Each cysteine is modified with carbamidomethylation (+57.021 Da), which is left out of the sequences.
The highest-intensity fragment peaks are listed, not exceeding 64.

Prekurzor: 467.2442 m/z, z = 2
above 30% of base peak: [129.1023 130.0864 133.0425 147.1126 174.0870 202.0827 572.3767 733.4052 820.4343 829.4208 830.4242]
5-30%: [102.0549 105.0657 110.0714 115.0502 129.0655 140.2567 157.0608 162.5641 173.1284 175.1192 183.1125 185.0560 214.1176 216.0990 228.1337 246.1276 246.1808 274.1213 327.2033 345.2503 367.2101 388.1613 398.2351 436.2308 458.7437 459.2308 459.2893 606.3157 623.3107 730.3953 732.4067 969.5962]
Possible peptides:
- NSCLNVVK	firm
Mods: only the fixed ones; Precursor mass error: -1.2 ppm; Protein match: Male fertility factor kl3 (kl-3, A8Y5B7); Order taken from the database: N1-S2
Interpreted peaks: 147.1126 = y1 | 246.1808 = y2 | 345.2503 = y3 | 459.2893 = y4 | 572.3767 = y5 | 732.4067 = y6 | 202.0827 = b2 | 129.1023 = y1-18 | 130.0864 = y1-17 | 185.0560 = b2-17 | 174.0870 = a2 | 327.2033 = int LNV | 133.0425 = C(cam) immonium

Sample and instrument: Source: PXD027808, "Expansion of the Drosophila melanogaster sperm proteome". Sampled organism(s): Drosophila melanogaster. The sample: strain: w1118; material: sperm from seminal vesicles; time: 7 days old; medium: cornmeal medium. The protease used was trypsin. Analysis was carried out on Q Exactive.